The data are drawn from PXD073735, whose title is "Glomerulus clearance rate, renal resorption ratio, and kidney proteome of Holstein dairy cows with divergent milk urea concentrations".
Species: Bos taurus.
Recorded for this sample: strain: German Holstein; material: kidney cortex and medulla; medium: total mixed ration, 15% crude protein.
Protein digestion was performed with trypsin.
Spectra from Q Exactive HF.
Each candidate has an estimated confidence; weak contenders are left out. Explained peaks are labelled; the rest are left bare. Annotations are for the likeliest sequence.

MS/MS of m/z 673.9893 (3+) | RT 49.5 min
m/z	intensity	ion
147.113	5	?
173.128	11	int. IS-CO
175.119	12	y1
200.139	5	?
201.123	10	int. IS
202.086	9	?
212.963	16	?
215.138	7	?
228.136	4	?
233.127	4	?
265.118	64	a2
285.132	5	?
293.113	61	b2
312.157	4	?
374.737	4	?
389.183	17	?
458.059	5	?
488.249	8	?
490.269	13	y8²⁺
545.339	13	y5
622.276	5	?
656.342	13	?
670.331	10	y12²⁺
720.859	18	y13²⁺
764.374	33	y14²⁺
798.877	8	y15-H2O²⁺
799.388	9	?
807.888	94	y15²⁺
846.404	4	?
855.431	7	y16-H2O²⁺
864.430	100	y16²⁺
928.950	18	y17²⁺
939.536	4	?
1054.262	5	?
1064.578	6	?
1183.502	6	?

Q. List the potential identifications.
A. YEISSTSASDRYDSLLGR
Estimated probability: 0.99
Alternatives: none

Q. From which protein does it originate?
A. Protein phosphatase 1 regulatory subunit (PPP1R12A, A0A3Q1MLL6), residues 888 to 905.

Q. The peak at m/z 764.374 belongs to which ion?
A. The m/z 764.374 peak is y14²⁺, meaning the last 14 residues (STSASDRYDSLLGR), charge 2+.